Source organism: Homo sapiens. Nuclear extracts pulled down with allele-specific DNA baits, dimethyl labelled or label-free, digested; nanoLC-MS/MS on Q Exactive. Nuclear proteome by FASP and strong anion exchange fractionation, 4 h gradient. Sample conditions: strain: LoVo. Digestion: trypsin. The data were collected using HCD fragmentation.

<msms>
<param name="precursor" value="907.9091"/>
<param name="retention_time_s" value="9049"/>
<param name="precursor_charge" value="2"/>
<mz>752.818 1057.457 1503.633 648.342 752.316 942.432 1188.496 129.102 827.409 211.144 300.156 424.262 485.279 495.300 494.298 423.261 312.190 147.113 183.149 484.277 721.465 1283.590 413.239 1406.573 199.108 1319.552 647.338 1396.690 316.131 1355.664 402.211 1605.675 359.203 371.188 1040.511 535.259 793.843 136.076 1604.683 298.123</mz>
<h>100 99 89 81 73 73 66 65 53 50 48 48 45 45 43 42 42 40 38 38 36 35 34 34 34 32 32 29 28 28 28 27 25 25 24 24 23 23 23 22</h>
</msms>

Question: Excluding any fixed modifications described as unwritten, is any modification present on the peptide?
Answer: Reportable modification: yes; deamidation on N8.

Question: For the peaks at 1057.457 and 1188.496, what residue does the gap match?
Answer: The peaks are 131.039 apart, matching methionine (M) with residue mass 131.040.

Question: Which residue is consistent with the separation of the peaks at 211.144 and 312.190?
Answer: The peaks are 101.046 apart, matching threonine (T) with residue mass 101.048.

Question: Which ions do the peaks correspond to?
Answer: 359.203 = y3+ +SPR, 827.409 = y7+, 942.432 = y8+ +D, 1057.457 = y9+ +N(deam), 1188.496 = y10+ +M, 1319.552 = y11+ +M, 1406.573 = y12+ +S, 1503.633 = y13+ +P, 752.316 = y13++, 1604.683 = y14+ +T, 211.144 = b2+ +LP, 312.190 = b3+ +T, 793.843 = y14-H2O++, 183.149 = a2+, 199.108 = internal PT, 298.123 = internal PSM-H2O, 316.131 = internal PSM, 136.076 = imm Y, 752.818 = y13++ 13C, 1605.675 = y14+ 13C

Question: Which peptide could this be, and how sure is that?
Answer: LPTPSMMN(deam)DYYAASPR
Est. probability: 99%

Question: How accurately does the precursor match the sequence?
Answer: With a calculated m/z of 907.9080, the error comes to +1.2 ppm.